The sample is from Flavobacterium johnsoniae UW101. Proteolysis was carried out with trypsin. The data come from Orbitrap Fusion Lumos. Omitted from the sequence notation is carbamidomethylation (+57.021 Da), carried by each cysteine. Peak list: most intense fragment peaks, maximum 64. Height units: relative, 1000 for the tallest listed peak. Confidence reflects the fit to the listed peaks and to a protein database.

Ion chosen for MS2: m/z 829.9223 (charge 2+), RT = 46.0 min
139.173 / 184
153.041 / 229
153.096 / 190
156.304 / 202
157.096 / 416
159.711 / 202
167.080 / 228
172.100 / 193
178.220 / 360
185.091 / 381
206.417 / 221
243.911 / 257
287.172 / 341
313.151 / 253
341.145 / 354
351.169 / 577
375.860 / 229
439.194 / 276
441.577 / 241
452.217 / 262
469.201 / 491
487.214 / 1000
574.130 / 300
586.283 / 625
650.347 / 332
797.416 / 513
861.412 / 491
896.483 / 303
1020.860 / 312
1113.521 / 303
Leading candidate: [+26.0157]-ASSSQVLVFSYIGM[+15.9949]K (40%)
Marked peaks: 157.096 a2, 167.080 b2-18, 185.091 b2, 287.172 y3-64, 341.145 b4-18, 351.169 y3, 469.201 b5-18, 487.214 b5, 586.283 b6, 650.347 y6-64, 797.416 y7-64, 861.412 y7, 896.483 y8-64